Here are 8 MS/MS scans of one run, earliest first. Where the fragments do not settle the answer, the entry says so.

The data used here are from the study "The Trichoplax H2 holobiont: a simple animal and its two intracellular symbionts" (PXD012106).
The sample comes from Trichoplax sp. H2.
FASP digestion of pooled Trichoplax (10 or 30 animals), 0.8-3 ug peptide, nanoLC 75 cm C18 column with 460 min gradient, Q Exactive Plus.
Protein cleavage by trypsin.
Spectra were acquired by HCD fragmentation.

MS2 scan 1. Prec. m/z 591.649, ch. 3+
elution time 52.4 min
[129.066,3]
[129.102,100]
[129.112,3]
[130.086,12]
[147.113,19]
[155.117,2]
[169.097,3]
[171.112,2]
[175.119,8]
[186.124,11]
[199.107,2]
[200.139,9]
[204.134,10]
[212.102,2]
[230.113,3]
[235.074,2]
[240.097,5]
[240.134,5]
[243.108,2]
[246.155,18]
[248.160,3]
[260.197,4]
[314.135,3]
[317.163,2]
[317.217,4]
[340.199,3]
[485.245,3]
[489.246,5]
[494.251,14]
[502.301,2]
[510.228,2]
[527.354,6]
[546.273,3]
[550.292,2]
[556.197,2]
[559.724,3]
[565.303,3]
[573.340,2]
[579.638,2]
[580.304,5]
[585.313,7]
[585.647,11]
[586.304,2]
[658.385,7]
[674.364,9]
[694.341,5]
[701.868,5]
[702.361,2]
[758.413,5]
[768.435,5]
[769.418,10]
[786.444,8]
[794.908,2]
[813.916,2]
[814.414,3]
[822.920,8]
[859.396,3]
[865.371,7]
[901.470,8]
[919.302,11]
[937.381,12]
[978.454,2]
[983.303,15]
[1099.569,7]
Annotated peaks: y1-H2O+ at 129.102, y1-NH3+ at 130.086, y1+ at 147.113, b2-NH3+ at 169.097, b2+ at 186.124, internal GAT-H2O at 212.102, internal GAT at 230.113, b3-NH3+ at 240.134, y2+ at 260.197, internal PTN(+0.98) at 314.135, internal MGK at 317.163, b4-H2O+ at 340.199, b10-H2O++ at 485.245, b5+ at 489.246, b10++ at 494.251, y4+ at 502.301, b6+ at 546.273, y10++ at 550.292, precursor-H2O+++ at 585.647, y6+ at 658.385, b7+ at 674.364, y7-NH3+ at 769.418, y7+ at 786.444, b16++ at 813.916, y16-NH3++ at 814.414, y16++ at 822.920, y8+ at 901.470, y10+ at 1099.569
Proposed peptide: KGATMGKPTN(+0.98)QGVNQLK, probability 99%
Monoisotopic mass: 1771.9251 Da

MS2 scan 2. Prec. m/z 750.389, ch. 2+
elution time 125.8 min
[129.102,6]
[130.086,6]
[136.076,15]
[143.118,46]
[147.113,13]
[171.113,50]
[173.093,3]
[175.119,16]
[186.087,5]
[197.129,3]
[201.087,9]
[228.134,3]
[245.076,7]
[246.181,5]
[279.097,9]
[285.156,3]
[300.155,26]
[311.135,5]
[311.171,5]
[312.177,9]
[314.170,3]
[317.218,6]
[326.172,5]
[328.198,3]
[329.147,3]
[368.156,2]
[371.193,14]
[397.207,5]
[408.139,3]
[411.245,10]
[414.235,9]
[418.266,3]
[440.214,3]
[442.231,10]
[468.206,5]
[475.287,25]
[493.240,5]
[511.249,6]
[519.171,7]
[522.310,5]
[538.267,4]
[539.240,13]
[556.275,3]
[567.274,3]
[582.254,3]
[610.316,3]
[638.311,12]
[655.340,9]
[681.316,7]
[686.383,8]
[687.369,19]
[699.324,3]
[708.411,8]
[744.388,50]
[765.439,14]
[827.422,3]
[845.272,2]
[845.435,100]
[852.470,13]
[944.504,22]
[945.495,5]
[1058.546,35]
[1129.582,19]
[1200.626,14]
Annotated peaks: y1-H2O+ at 129.102, y1-NH3+ at 130.086, a2+ at 143.118, y1+ at 147.113, b2+ at 171.113, internal TA at 173.093, internal AN at 186.087, internal EA at 201.087, y2+ at 246.181, internal ANV at 285.156, b3+ at 300.155, internal LEA at 314.170, y3+ at 317.218, b4+ at 371.193, a5+ at 414.235, y4+ at 418.266, b5+ at 442.231, y5+ at 475.287, b6-H2O+ at 538.267, b6-NH3+ at 539.240, b6+ at 556.275, b7-NH3+ at 638.311, b7+ at 655.340, y7+ at 687.369, y8+ at 744.388, y9-H2O+ at 827.422, y9+ at 845.435, y10+ at 944.504, y11+ at 1058.546, y12+ at 1129.582, y13+ at 1200.626
Proposed peptide: GLEAANVTGPN(+0.98)GTAVK, probability 98%
Monoisotopic mass: 1498.7627 Da

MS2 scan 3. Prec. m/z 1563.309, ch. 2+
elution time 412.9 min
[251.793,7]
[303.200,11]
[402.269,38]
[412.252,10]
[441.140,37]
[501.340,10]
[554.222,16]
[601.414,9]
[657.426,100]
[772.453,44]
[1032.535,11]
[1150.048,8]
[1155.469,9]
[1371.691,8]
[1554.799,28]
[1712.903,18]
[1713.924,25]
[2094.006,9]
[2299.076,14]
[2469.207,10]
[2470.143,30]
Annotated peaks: y3+ at 303.200, y4+ at 402.269, y5+ at 501.340, y7+ at 657.426, y8+ at 772.453, y10+ at 1032.535, precursor-NH3++ at 1554.799, y16+ at 1712.903
Proposed peptide: LSAIYGGTYMLDKPIEELVMEN(+0.98)GVVVGVK, probability 90%
Monoisotopic mass: 3124.6076 Da

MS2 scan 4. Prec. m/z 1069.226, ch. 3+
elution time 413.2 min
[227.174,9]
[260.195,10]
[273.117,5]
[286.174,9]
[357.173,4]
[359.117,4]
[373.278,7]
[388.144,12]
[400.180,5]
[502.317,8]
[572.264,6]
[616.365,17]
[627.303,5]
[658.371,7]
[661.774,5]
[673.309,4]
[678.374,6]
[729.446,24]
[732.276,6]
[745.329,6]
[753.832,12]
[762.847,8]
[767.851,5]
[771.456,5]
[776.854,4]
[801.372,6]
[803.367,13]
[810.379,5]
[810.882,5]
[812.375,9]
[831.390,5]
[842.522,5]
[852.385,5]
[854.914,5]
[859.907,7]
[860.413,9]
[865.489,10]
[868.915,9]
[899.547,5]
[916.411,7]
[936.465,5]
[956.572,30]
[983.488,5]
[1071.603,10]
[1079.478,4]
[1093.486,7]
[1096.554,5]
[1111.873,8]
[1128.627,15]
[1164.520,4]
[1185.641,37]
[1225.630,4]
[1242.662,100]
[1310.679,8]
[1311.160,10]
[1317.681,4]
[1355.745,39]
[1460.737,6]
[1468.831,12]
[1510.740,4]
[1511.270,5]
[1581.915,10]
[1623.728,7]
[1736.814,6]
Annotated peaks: internal LI at 227.174, y2+ at 260.195, internal TGN at 273.117, b3+ at 286.174, internal LNE at 357.173, y3+ at 373.278, internal TGND at 388.144, y4+ at 502.317, b6+ at 572.264, y5+ at 616.365, b7+ at 673.309, y14++ at 678.374, y6+ at 729.446, b14-H2O++ at 753.832, b14++ at 762.847, b8+ at 801.372, b15-H2O++ at 803.367, b15++ at 812.375, y7+ at 842.522, b16-H2O++ at 859.907, b16-NH3++ at 860.413, b16++ at 868.915, y8+ at 899.547, b9+ at 916.411, y9+ at 956.572, y10+ at 1071.603, b10+ at 1079.478, y11+ at 1128.627, y12+ at 1185.641, y13-NH3+ at 1225.630, y13+ at 1242.662, y14+ at 1355.745, y15+ at 1468.831, y29++ at 1510.740, y16+ at 1581.915, b15+ at 1623.728, b16+ at 1736.814
Proposed peptide: AITGNDTQDYTDKTVLILGGGDGGILNELLK as its M+1 isotope, probability 99%
Monoisotopic mass: 3203.6562 Da

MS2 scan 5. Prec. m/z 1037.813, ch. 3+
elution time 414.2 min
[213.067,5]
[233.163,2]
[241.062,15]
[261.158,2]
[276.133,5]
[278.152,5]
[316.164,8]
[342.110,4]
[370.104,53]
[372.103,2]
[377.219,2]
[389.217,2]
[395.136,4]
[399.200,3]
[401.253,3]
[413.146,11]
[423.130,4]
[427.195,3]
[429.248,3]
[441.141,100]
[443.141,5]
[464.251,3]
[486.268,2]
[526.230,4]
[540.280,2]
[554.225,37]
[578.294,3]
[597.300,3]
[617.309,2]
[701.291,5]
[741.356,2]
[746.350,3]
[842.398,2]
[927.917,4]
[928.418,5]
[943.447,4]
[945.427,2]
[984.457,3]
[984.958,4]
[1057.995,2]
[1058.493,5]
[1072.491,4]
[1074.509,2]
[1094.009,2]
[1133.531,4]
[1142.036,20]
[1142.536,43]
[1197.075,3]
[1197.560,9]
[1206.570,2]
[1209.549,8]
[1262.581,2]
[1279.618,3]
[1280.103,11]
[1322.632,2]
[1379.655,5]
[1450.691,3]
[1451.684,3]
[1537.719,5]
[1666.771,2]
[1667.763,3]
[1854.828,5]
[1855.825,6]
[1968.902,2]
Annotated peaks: a2+ at 213.067, internal LF-CO at 233.163, b2+ at 241.062, internal LF at 261.158, internal FQ at 276.133, y2+ at 278.152, internal PAF at 316.164, a3+ at 342.110, b3+ at 370.104, y3+ at 377.219, internal LFQ at 389.217, a4+ at 413.146, b4-H2O+ at 423.130, internal PAFL at 429.248, b4+ at 441.141, y4+ at 464.251, internal LFQP at 486.268, a5+ at 526.230, b5+ at 554.225, y5+ at 578.294, internal PAFLGM at 617.309, b6+ at 701.291, y6+ at 741.356, y7+ at 842.398, y17++ at 927.917, y17++ isotope at 928.418, y8+ at 943.447, y18++ at 984.457, y18++ isotope at 984.958, y19++ at 1057.995, y19++ isotope at 1058.493, y9+ at 1072.491, y21-NH3++ at 1133.531, y21++ at 1142.036, y21++ isotope at 1142.536, y22-NH3++ at 1197.560, y10+ at 1209.549, y11+ at 1322.632, y12+ at 1379.655, y13+ at 1450.691, y13+ isotope at 1451.684, y14+ at 1537.719, y15+ at 1666.771, y15+ isotope at 1667.763, y17+ at 1854.828, y17+ isotope at 1855.825
Proposed peptide: C(+39.99)PEALFQPAFLGMESAGIHETTYNSVMK, probability 75%

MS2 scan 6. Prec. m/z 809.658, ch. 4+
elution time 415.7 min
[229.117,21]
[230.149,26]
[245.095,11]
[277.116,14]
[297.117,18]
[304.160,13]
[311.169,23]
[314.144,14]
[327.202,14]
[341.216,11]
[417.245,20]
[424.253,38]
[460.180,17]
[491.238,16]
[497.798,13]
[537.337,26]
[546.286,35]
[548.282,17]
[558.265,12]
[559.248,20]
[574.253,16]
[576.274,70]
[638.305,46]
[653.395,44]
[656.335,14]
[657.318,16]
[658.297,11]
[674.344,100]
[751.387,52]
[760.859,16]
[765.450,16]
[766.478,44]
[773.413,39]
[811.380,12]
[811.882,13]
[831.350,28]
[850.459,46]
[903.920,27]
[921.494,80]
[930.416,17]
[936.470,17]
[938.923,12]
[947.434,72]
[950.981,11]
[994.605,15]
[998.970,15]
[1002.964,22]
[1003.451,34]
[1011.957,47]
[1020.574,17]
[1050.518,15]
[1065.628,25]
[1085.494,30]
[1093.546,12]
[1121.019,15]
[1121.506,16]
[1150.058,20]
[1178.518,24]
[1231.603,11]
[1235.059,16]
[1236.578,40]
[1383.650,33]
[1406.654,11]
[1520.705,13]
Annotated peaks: internal ID at 229.117, b2+ at 230.149, internal FE at 277.116, y2+ at 304.160, internal PVN at 311.169, b3+ at 327.202, internal NLI at 341.216, y3+ at 417.245, internal PVNL at 424.253, b9++ at 497.798, internal PVNLI at 537.337, y4+ at 546.286, b6+ at 653.395, y5-H2O+ at 656.335, y5-NH3+ at 657.318, y5+ at 674.344, y12++ at 760.859, b7+ at 766.478, y6+ at 773.413, y13++ at 811.380, y13++ isotope at 811.882, y15++ at 903.920, y7+ at 936.470, y16-NH3++ at 938.923, y16++ at 947.434, y17-NH3++ at 1003.451, y17++ at 1011.957, y8+ at 1050.518, b10+ at 1065.628, y18++ at 1085.494, y19++ at 1121.019, b21++ at 1150.058, y20++ at 1178.518, b22++ at 1231.603, y21++ at 1235.059, y10+ at 1236.578, y11+ at 1383.650, y12+ at 1520.705
Proposed peptide: TKPVNLIIDAFESGQTHFGENYVQELER as its M+1 isotope, probability 99%
Monoisotopic mass: 3233.5993 Da

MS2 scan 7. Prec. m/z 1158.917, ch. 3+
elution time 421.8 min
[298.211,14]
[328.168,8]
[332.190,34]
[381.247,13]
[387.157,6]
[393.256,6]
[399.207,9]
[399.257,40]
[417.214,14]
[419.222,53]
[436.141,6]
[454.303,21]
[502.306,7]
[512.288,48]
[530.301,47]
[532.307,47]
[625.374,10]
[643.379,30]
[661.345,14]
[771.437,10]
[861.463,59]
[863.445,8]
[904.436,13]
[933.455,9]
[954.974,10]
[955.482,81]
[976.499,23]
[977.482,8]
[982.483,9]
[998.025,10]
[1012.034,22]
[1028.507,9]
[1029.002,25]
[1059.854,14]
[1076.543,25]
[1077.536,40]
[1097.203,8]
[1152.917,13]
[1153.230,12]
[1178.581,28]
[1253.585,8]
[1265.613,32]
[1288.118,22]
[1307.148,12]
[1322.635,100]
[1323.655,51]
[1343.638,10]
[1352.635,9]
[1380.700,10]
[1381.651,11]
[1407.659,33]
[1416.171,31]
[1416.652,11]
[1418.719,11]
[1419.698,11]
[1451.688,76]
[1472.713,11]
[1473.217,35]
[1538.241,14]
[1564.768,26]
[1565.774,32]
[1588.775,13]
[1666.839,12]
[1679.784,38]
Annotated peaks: b3+ at 298.211, y4+ at 332.190, b4-H2O+ at 381.247, b4+ at 399.257, y5+ at 419.222, b5-H2O+ at 512.288, b5+ at 530.301, y6+ at 532.307, b6-H2O+ at 625.374, b6+ at 643.379, y7+ at 661.345, b7+ at 771.437, y9+ at 861.463, y18++ at 904.436, y19++ at 954.974, b16++ at 955.482, y10+ at 976.499, b17++ at 1012.034, y20++ at 1028.507, y20++ isotope at 1029.002, b18++ at 1076.543, y11+ at 1077.536, y30+++ at 1097.203, precursor-NH3+++ at 1152.917, y12+ at 1178.581, y13+ at 1265.613, y24++ at 1288.118, b23++ at 1307.148, y14+ at 1322.635, y25-NH3++ at 1343.638, y26-NH3++ at 1407.659, y26++ at 1416.171, b12+ at 1418.719, y15+ at 1451.688, y27++ at 1472.713, y27++ isotope at 1473.217, y28++ at 1538.241, y16+ at 1564.768, b13+ at 1565.774, y29++ at 1588.775, b14+ at 1666.839, y17+ at 1679.784
Proposed peptide: ALLTMIQQFEKDFTKDIEGSTTDSLELSGGAK as its M+1 isotope, probability 99%
Monoisotopic mass: 3472.7283 Da

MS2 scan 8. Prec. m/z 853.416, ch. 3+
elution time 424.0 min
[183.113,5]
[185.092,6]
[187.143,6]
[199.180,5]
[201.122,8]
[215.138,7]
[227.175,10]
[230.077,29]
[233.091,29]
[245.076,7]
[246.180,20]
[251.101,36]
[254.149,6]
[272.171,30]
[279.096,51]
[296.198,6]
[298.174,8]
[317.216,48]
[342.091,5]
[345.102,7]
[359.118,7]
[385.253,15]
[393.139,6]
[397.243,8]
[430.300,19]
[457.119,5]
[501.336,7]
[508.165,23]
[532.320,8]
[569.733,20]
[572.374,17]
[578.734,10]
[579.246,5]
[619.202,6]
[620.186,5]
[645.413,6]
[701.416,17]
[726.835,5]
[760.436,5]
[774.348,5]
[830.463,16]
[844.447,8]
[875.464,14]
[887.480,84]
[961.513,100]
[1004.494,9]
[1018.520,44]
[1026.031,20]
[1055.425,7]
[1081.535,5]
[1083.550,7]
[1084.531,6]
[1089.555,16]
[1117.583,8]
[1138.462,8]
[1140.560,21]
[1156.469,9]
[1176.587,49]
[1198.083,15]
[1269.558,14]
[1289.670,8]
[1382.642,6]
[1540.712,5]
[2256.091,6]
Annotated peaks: internal SL-H2O at 183.113, internal PS at 185.092, internal TI-CO at 187.143, internal IL-CO at 199.180, internal SL at 201.122, internal TI at 215.138, internal IL at 227.175, internal DN at 230.077, y2+ at 246.180, a2+ at 251.101, b2+ at 279.096, internal PSL at 298.174, y3+ at 317.216, internal DND at 345.102, b3+ at 393.139, internal PSLV at 397.243, y4+ at 430.300, y5+ at 501.336, b4+ at 508.165, y6+ at 572.374, y7+ at 701.416, y8+ at 830.463, y9+ at 887.480, y10+ at 1018.520, y20++ at 1026.031, b9+ at 1055.425, y21++ at 1083.550, y11+ at 1089.555, b10-H2O+ at 1138.462, y22++ at 1140.560, b10+ at 1156.469, y12+ at 1176.587, y23++ at 1198.083, b11+ at 1269.558, y13+ at 1289.670, b12+ at 1382.642, b14+ at 1540.712
Proposed peptide: YDNDEPSLVTILSAMGEEAAIAVK with a sodium ion in place of a proton (+21.982 Da); the site is not settled, probability 90%